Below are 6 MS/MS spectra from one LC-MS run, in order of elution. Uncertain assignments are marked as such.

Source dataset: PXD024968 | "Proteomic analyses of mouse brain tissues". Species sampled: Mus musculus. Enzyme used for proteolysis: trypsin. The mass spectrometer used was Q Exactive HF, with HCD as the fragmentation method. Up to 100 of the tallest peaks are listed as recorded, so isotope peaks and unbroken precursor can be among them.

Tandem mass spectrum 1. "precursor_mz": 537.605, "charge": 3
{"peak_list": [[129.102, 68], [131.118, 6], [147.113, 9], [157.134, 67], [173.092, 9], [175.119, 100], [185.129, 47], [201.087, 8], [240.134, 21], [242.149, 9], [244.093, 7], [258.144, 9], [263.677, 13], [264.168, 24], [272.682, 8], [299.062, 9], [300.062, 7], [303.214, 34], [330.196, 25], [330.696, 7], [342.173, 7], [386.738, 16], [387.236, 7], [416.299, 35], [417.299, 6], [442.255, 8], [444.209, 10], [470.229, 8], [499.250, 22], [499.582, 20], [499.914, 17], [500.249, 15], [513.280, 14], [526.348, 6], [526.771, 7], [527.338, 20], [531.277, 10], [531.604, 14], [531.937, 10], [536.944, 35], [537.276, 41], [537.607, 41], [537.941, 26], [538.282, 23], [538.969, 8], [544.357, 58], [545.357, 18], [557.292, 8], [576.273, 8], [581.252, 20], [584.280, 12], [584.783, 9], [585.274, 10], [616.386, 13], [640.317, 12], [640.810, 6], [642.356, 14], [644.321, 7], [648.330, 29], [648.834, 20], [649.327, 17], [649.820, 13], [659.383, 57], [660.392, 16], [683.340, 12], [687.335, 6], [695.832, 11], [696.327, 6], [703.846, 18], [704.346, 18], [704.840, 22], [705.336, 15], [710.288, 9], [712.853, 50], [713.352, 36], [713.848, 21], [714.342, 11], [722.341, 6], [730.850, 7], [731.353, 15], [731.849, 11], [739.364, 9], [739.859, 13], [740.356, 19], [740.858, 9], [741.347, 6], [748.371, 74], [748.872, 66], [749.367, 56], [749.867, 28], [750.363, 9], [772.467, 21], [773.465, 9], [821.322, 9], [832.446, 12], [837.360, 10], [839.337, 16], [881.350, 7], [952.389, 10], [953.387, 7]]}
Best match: IAEKDEEIDQLKR + an aluminium ion in place of three protons (+23.958 Da) (site open) [90%]
Precursor neutral mass: 1609.793 Da
Peak annotations: 157.13 (a2), 173.09 (internal AE-28), 175.12 (y1), 185.13 (b2), 201.09 (internal AE), 240.13 (internal EK-18), 242.15 (internal QL), 244.09 (internal DQ), 258.14 (internal EK), 264.17 (y4-17(2+)), 272.68 (y4(2+)), 303.21 (y2), 330.20 (y5(2+)), 330.70 (y5(2+)+i), 386.74 (y6(2+)), 387.24 (y6(2+)+i), 416.30 (y3), 417.30 (y3+i), 442.26 (y7-18(2+)), 444.21 (internal AEKD), 526.35 (y4-18), 531.60 (parent-18(3+)), 531.94 (parent-18(3+)+i), 537.61 (parent(3+)), 537.94 (parent(3+)+i), 544.36 (y4), 545.36 (y4+i), 557.29 (b5), 576.27 (y9-18(2+)), 585.27 (y9(2+)), 640.32 (y10-18(2+)), 640.81 (y10-17(2+)), 642.36 (y5-17), 659.38 (y5), 660.39 (y5+i), 704.84 (y11-18(2+)), 705.34 (y11-18(2+)+i), 710.29 (b6), 740.36 (y12-18(2+)), 740.86 (y12-18(2+)+i), 772.47 (y6), 773.47 (y6+i), 821.32 (b7-18), 839.34 (b7)

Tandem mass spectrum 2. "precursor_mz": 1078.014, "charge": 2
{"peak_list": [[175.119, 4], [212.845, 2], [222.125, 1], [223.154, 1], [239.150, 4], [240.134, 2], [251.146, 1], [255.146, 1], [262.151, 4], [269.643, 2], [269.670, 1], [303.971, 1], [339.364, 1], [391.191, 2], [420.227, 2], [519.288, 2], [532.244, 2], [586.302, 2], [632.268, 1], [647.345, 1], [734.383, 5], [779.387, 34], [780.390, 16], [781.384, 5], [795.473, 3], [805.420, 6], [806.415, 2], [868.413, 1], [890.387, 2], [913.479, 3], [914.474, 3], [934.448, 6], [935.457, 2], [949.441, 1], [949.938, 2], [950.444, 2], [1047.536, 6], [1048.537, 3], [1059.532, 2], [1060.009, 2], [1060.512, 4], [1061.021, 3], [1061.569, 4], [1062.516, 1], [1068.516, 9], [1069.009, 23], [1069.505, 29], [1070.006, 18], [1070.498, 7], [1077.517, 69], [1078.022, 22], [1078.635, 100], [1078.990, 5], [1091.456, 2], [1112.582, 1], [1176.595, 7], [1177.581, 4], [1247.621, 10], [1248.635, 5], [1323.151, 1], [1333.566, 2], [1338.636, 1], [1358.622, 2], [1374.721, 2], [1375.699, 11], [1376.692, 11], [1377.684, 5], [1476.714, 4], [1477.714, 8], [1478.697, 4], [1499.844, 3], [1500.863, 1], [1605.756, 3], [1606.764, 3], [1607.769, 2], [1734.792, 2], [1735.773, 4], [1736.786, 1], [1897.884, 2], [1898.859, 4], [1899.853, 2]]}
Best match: QKYEETQ[+0.9840]AELEASQKESR [90%]
Formula: C89H143N25O37
Theoretical neutral mass: 2154.0077 Da
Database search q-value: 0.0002
Precursor neutral mass: 2154.013 Da
Peak annotations: 175.12 (y1), 239.15 (b2-18), 240.13 (b2-17), 262.15 (y2), 391.19 (y3), 420.23 (b3), 519.29 (y4), 532.24 (b4-17), 647.35 (y5), 734.38 (y6), 805.42 (y7), 868.41 (y15(2+)), 890.39 (b7-18), 934.45 (y8), 935.46 (y8+i), 949.94 (y16(2+)), 950.44 (y16(2+)+i), 1047.54 (y9), 1048.54 (y9+i), 1069.01 (parent-18(2+)), 1069.51 (parent-18(2+)+i), 1070.01 (parent-18(2+)+2i), 1091.46 (b9-17), 1176.60 (y10), 1247.62 (y11), 1248.64 (y11+i), 1333.57 (b11-17), 1376.69 (y12), 1377.68 (y12+i), 1477.71 (y13), 1606.76 (y14), 1607.77 (y14+i), 1735.77 (y15), 1736.79 (y15+i), 1898.86 (y16), 1899.85 (y16+i)

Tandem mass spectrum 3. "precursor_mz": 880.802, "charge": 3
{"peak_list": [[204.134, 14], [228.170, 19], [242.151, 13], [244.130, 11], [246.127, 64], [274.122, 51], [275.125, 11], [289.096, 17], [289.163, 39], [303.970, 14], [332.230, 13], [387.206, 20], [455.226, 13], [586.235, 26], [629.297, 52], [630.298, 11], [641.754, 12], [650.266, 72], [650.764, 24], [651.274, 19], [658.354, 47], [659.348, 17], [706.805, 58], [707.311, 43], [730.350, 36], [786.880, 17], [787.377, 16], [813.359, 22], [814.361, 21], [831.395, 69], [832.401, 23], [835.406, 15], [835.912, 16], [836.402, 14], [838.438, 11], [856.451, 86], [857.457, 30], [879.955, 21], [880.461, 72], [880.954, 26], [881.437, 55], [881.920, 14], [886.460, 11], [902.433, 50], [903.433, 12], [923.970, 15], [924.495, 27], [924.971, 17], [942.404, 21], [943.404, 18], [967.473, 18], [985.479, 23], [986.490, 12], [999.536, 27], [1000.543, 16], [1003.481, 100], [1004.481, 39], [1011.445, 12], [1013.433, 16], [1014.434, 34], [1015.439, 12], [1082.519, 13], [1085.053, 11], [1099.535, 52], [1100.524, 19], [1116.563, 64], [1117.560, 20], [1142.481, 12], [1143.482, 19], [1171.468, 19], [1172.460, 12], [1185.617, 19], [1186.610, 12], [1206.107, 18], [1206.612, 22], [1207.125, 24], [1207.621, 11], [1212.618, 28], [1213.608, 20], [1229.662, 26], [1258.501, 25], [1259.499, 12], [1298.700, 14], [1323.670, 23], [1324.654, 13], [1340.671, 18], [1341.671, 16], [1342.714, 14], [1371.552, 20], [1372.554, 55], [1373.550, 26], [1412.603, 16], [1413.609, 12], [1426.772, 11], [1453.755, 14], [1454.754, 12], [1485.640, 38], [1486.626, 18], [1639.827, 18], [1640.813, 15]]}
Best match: VKSGVTGEQIWLQINEPTPNDKGK selected as M+2 [99%]
Formula: C116H188N32O38
Theoretical neutral mass: 2637.3762 Da
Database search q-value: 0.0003
Precursor neutral mass: 2639.384 Da (M+2 peak)
Peak annotations: 204.13 (y2), 228.17 (b2), 244.13 (internal SGV), 332.23 (y3), 455.23 (internal PNDK), 658.35 (y6), 838.44 (y8-18), 856.45 (y8), 857.46 (y8+i), 886.46 (b9), 967.47 (y9-18), 985.48 (y9), 986.49 (y9+i), 999.54 (b10), 1000.54 (b10+i), 1082.52 (y10-17), 1099.54 (y10), 1185.62 (b11), 1206.11 (y22(2+)), 1206.61 (y22(2+)+i), 1207.13 (y22(2+)+2i), 1207.62 (y22(2+)+3i), 1212.62 (y11), 1298.70 (b12), 1323.67 (y12-17), 1340.67 (y12), 1341.67 (y12+i), 1426.77 (b13), 1453.76 (y13), 1454.75 (y13+i), 1639.83 (y14)

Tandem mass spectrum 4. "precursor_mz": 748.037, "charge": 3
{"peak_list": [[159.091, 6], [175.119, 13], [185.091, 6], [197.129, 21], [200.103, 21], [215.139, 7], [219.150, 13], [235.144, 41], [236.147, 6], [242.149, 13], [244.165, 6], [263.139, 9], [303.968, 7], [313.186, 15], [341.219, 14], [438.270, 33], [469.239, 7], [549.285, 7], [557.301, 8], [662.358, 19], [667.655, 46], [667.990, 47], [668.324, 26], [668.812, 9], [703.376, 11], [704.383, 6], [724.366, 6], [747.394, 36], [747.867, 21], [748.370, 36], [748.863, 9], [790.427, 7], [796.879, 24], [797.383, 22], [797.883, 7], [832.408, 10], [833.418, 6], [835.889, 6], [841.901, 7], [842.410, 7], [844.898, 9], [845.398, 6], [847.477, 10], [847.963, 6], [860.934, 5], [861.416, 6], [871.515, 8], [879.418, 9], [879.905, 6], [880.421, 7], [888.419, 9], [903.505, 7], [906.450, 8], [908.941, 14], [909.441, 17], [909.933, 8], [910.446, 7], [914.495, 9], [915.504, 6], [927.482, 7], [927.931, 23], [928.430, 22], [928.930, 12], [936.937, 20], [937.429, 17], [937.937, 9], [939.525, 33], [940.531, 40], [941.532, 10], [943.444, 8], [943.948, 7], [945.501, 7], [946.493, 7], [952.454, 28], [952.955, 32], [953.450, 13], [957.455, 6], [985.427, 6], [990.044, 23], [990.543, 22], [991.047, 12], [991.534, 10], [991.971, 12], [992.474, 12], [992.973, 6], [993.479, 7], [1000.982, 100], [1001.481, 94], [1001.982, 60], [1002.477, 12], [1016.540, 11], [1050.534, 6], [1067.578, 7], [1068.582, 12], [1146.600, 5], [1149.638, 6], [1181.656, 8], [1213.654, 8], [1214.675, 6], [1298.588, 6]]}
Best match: AAVPSGASTGIYEALELRDGDK + a sodium ion in place of a proton (+21.982 Da) (site open) [40%]
Precursor neutral mass: 2241.089 Da
Peak annotations: 242.15 (b3), 667.66 (y19(3+)), 667.99 (y19(3+)+i), 668.32 (y19(3+)+2i), 703.38 (y6), 704.38 (y6+i), 724.37 (b9-18), 832.41 (y7), 833.42 (y7+i), 835.89 (y15-18(2+)), 844.90 (y15(2+)), 845.40 (y15(2+)+i), 908.94 (y17(2+)), 909.44 (y17(2+)+i), 927.48 (y8-18), 943.44 (y18-18(2+)), 943.95 (y18-18(2+)+i), 945.50 (y8), 952.45 (y18(2+)), 952.96 (y18(2+)+i), 953.45 (y18(2+)+2i), 991.97 (y19-18(2+)), 992.47 (y19-18(2+)+i), 992.97 (y19-18(2+)+2i), 993.48 (y19-18(2+)+3i), 1000.98 (y19(2+)), 1001.48 (y19(2+)+i), 1001.98 (y19(2+)+2i), 1002.48 (y19(2+)+3i), 1016.54 (y9), 1050.53 (y20(2+))

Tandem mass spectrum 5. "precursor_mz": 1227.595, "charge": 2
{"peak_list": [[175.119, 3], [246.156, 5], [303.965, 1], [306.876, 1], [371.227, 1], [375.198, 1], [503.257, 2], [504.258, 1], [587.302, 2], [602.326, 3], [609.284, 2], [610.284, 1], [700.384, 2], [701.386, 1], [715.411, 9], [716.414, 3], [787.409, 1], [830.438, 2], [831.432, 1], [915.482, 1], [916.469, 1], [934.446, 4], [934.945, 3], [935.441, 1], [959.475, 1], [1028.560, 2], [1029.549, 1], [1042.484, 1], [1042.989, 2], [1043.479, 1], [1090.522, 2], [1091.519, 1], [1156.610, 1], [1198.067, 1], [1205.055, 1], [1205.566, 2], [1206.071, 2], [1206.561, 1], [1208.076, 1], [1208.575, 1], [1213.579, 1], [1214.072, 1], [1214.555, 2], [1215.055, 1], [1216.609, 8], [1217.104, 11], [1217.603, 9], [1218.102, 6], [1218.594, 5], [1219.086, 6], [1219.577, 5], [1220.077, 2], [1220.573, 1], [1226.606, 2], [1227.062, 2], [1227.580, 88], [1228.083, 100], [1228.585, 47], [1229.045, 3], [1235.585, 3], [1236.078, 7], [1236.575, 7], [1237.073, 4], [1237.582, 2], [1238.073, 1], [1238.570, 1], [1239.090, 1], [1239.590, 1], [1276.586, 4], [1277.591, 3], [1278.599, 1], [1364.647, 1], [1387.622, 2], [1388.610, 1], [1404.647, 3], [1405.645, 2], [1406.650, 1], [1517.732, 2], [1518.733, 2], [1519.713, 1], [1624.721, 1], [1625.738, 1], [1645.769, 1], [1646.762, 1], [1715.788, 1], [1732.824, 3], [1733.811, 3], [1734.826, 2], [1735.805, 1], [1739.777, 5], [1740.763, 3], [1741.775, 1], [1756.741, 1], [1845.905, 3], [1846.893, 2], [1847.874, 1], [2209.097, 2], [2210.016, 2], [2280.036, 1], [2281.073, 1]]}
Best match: KLETDISQIQGEMEDIVQEAR, carrying a sodium ion in place of a proton (+21.982 Da) at an undetermined site [90%]
Precursor neutral mass: 2453.175 Da
Peak annotations: 175.12 (y1), 246.16 (y2), 371.23 (b3), 375.20 (y3), 503.26 (y4), 504.26 (y4+i), 602.33 (y5), 609.28 (b5), 610.28 (b5+i), 715.41 (y6), 716.41 (y6+i), 830.44 (y7), 959.48 (y8), 1042.48 (y18(2+)), 1042.99 (y18(2+)+i), 1090.52 (y9), 1091.52 (y9+i), 1276.59 (y11), 1277.59 (y11+i), 1278.60 (y11+2i), 1364.65 (b12), 1387.62 (y12-17), 1404.65 (y12), 1405.65 (y12+i), 1406.65 (y12+2i), 1517.73 (y13), 1518.73 (y13+i), 1624.72 (b14), 1625.74 (b14+i), 1645.77 (y14), 1646.76 (y14+i), 1715.79 (y15-17), 1732.82 (y15), 1739.78 (b15), 1845.91 (y16), 1846.89 (y16+i), 2280.04 (b20)

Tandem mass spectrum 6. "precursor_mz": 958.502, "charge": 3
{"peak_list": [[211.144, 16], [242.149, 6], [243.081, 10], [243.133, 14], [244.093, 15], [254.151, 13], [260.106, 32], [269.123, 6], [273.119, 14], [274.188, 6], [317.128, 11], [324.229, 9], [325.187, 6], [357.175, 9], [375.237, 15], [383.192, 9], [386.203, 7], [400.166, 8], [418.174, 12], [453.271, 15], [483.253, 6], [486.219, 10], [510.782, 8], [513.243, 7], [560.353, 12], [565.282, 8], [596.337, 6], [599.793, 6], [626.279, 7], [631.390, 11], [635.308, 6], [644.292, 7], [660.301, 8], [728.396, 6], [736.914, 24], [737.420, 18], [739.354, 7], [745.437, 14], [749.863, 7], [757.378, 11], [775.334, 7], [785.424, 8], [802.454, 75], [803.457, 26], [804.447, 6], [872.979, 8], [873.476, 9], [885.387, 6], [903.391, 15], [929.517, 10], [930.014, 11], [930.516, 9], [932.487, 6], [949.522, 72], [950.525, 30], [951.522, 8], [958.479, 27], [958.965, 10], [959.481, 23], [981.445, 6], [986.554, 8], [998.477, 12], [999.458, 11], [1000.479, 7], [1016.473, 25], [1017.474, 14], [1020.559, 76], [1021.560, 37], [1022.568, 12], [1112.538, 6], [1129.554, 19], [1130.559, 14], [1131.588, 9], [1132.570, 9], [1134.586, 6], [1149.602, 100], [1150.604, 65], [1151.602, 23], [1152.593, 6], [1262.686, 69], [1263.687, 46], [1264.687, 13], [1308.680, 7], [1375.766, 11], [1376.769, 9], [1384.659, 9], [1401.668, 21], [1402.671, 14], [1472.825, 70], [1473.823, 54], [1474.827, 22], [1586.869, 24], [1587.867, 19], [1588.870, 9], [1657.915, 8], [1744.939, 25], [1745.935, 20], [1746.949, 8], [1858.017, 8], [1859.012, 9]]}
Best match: MQGTLEDQIISANPLLEAFGNAK[+57.0215]TVR [90%]
Formula: C124H205N35O41S
Theoretical neutral mass: 2872.4753 Da
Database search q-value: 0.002
Precursor neutral mass: 2872.484 Da
Peak annotations: 211.14 (internal PL), 242.15 (internal QI), 243.08 (b2-17), 243.13 (internal LE), 244.09 (internal DQ), 260.11 (b2), 273.12 (internal SAN), 274.19 (y2), 317.13 (b3), 324.23 (internal PLL), 325.19 (internal NPL), 357.18 (internal DQI), 375.24 (y3), 386.20 (internal ISAN), 400.17 (b4-18), 418.17 (b4), 453.27 (internal PLLE), 486.22 (internal LEDQ), 510.78 (y9(2+)), 513.24 (b5-18), 560.35 (y4), 631.39 (y5), 660.30 (b6), 736.91 (y13(2+)), 737.42 (y13(2+)+i), 745.44 (y6), 775.33 (b7), 785.42 (y7-17), 802.45 (y7), 803.46 (y7+i), 872.98 (y16(2+)), 873.48 (y16(2+)+i), 885.39 (b8-18), 903.39 (b8), 929.52 (y17(2+)), 930.01 (y17(2+)+i), 930.52 (y17(2+)+2i), 932.49 (y8-17), 949.52 (y8), 950.53 (y8+i), 951.52 (y8+2i), 999.46 (b9-17), 1016.47 (b9), 1017.47 (b9+i), 1020.56 (y9), 1021.56 (y9+i), 1022.57 (y9+2i), 1112.54 (b10-17), 1129.55 (b10), 1130.56 (b10+i), 1131.59 (y10-18), 1132.57 (y10-17), 1149.60 (y10), 1150.60 (y10+i), 1151.60 (y10+2i), 1262.69 (y11), 1263.69 (y11+i), 1264.69 (y11+2i), 1375.77 (y12), 1376.77 (y12+i), 1401.67 (b13), 1402.67 (b13+i), 1472.83 (y13), 1473.82 (y13+i), 1474.83 (y13+2i), 1586.87 (y14), 1587.87 (y14+i), 1588.87 (y14+2i), 1657.92 (y15), 1744.94 (y16), 1745.94 (y16+i), 1746.95 (y16+2i), 1858.02 (y17), 1859.01 (y17+i)